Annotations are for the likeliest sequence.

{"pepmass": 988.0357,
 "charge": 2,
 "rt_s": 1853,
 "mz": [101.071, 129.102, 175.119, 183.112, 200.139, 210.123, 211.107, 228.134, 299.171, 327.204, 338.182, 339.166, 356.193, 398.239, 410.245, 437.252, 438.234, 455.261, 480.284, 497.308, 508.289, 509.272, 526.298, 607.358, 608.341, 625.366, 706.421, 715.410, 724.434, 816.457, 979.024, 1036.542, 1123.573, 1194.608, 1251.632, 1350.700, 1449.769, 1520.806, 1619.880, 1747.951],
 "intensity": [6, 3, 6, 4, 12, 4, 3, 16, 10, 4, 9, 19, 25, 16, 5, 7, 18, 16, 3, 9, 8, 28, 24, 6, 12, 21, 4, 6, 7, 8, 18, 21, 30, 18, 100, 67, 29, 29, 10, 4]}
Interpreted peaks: 175.12 is y_1 +R, 715.41 is y_6, 816.46 is y_7 +T, 1036.54 is y_9 +GY, 1123.57 is y_10 +S, 1194.61 is y_11 +A, 1251.63 is y_12 +G, 1350.70 is y_13 +V, 1449.77 is y_14 +V, 1520.81 is y_15 +A, 1619.88 is y_16 +V, 228.13 is b_2 +QV, 356.19 is b_3 +Q, 455.26 is b_4 +V, 526.30 is b_5 +A, 625.37 is b_6 +V, 724.43 is b_7 +V, 210.12 is b_2-H2O, 211.11 is b_2-NH3, 338.18 is b_3-H2O, 339.17 is b_3-NH3, 437.25 is b_4-H2O, 438.23 is b_4-NH3, 508.29 is b_5-H2O, 509.27 is b_5-NH3, 607.36 is b_6-H2O, 608.34 is b_6-NH3, 706.42 is b_7-H2O, 101.07 is a_1, 200.14 is a_2, 979.02 is parent-H2O^2, 299.17 is int QVA, 327.20 is int VQV, 398.24 is int VQVA
Proposed peptides:
- QVQVAVVGASGYTGQELLR | 99%
Modifications: none | Explained intensity: 96% | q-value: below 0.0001 | Source protein: N-acetyl-gamma-glutamyl-phosphate reductase (argC, B2UKZ6) | Position in protein: 3-21 | Organism: Akkermansia muciniphila | Neutral mass: 1974.057 Da | Residues the ladder does not order: Q1-V2, G11-Y12, G14-L18

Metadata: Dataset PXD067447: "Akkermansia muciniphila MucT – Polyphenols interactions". Organism(s): Akkermansia muciniphila ATCC BAA-835. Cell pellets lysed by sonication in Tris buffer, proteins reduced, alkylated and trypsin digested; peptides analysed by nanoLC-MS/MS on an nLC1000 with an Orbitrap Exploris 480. Sample details: strain: MucT (ATCC BAA-835); material: cells; medium: basal medium; treatment: vehicle control; time: 12 h. The digesting enzyme was trypsin. Run on Orbitrap Exploris 480, fragmented with HCD.